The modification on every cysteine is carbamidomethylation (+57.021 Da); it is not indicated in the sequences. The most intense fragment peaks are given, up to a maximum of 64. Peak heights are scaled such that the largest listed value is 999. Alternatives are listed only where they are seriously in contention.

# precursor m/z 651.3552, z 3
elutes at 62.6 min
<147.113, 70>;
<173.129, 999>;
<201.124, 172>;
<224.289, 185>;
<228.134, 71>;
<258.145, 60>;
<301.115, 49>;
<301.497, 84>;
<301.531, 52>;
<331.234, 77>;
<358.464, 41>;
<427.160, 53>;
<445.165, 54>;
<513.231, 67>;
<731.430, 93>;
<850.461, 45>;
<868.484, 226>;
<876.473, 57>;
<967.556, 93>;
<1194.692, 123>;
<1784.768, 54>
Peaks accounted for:
147.113,y1 +K
331.234,y3 +AL
731.430,y7
868.484,y8 +H
967.556,y9 +V
1194.692,y11 +NI
876.473,y17++
201.124,b2 +SL
258.145,b3 +G
173.129,a2
228.134,int. IN
301.115,int. DNA
Interpretation: SLGSDNAINIVHATVEALK (prob. 90%)
Molecular formula: C84H142N24O29
Theoretical neutral mass: 1951.0375 Da
Precursor mass error: +3.2 ppm
Intensity explained: 77%
Bonds covered: 8 of 18
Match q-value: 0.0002

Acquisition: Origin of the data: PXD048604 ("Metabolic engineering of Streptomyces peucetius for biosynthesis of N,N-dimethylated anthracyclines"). Sampled organism(s): Streptomyces peucetius subsp. caesius. The proteins underwent trypsin digestion. Instrument used: Q Exactive HF. Fragmentation used: HCD.